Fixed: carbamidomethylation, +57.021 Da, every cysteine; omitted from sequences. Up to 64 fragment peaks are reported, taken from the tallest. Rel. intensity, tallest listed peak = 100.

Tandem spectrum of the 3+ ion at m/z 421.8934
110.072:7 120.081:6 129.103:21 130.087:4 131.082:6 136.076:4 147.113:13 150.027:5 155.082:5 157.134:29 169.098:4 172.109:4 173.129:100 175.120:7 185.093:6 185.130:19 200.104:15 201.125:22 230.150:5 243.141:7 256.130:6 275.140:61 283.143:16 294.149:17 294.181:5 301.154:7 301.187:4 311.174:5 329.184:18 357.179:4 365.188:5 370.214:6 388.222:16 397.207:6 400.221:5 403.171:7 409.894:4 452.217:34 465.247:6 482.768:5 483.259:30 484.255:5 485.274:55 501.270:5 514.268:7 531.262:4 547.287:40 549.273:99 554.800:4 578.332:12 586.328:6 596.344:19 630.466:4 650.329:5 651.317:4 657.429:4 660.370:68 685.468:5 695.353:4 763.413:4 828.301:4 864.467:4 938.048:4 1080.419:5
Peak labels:
147.113	y1
294.149	y2
365.188	y3
452.217	y4
549.273	y5
275.140	y5++
763.413	y7
201.125	b2
329.184	b3
400.221	b4
501.270	b5
129.103	y1-H2O
130.087	y1-NH3
230.150	y2-CH4SO
388.222	y4-CH4SO
485.274	y5-CH4SO
531.262	y5-H2O
243.141	y5-CH4SO++
311.174	b3-H2O
483.259	b5-H2O
596.344	b6-H2O
173.129	a2
301.187	a3
172.109	QA-CO internal
185.093	PS internal
200.104	QA internal
256.130	PSA internal
283.143	QAT-H2O internal
301.154	QAT internal
357.179	TPSA internal
Peptide: SIQATLTPSAM(+15.99)K (0.99)
Modifications: oxidation on M11
Elemental formula: C53H94N14O19S
Calculated mass: 1262.6540 Da
Precursor error: +3.4 ppm
Cleavages seen: 9 of 11
Organism: Homo sapiens
Residues whose order the peaks leave open: S1-I2, L6-T7

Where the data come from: The sample comes from Homo sapiens. The protease here was trypsin. Fragmentation | HCD.